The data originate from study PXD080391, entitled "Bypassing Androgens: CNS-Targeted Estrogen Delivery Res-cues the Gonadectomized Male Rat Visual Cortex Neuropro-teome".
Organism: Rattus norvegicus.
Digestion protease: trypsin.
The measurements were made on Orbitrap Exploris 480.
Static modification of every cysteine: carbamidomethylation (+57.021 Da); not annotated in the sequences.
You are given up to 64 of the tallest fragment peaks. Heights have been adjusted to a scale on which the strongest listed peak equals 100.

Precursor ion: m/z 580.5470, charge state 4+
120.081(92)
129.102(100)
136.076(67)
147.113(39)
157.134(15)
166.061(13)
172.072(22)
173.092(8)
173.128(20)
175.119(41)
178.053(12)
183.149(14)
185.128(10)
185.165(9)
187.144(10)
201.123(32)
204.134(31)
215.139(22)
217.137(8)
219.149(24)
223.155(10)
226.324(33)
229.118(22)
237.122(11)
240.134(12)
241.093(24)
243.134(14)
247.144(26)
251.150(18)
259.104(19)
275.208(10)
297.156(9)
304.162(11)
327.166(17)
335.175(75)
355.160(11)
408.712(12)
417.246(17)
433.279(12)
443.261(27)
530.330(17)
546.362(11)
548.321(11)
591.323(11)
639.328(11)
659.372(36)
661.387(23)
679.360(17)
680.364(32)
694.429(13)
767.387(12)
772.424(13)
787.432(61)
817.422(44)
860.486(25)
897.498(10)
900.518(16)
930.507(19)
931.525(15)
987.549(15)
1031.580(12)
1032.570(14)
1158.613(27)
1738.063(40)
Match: KHELMQYDLETAAQDLASKK (confidence 0.99)
PTMs: none
Mass error: +0.5 ppm
Explained intensity: 24%
Bond coverage: 10 of 19
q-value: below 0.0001
Neutral mass: 2318.159 Da
Residues whose order the peaks leave open: K1-M5, Y7-E10, A13-Q14, A17-S18
Ions assigned: 147.113: y1 | 275.208: y2 | 433.279: y4 | 546.362: y5 | 661.387: y6 | 860.486: y8 | 931.525: y9 | 1032.570: y10 | 639.328: b5 | 767.387: b6 | 129.102: y1-H2O | 772.424: y7-NH3 | 136.076: Y immonium